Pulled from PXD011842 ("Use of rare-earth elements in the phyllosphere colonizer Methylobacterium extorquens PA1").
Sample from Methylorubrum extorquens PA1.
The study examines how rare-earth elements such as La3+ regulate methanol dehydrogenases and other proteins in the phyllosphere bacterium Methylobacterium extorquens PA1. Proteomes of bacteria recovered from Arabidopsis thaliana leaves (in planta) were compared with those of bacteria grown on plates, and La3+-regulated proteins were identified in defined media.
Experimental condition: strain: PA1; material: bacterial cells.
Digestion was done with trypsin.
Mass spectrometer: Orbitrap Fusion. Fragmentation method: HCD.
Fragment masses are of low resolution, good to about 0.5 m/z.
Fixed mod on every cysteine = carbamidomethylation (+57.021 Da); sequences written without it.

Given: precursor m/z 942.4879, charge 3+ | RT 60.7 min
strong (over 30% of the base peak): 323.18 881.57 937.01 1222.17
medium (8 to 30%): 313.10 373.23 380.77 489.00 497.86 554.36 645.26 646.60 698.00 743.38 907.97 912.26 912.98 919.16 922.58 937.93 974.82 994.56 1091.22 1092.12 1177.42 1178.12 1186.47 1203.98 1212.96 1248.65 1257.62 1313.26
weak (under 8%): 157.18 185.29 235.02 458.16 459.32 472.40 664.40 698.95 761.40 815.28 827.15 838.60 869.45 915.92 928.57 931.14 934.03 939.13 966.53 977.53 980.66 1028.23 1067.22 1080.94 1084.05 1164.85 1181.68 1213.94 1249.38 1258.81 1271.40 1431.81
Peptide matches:
1. ALQAAGFTVTSIRDVTSIPHN(+0.98)GCRPR [0.90]
Protein: Small ribosomal subunit protein uS11 (rpsK, A9W4R7) | Location: 99-124 | Protein's organism: Methylorubrum extorquens
Peak annotations: [(323.18, "y5²⁺"), (1257.62, "y23²⁺"), (380.77, "y6²⁺ or b8²⁺"), (1186.47, "y21²⁺"), (497.86, "y8²⁺"), (313.10, "b3"), (1091.22, "b21²⁺"), (919.16, "y25³⁺"), (698.00, "y12²⁺"), (645.26, "y5"), (907.97, "b18-NH3²⁺ or b18-H2O²⁺"), (554.36, "y9²⁺"), (994.56, "y8"), (743.38, "b8-NH3 or y6-NH3"), (977.53, "y8-NH3"), (1084.05, "y19²⁺"), (1431.81, "b14"), (185.29, "b2"), (838.60, "y23³⁺")]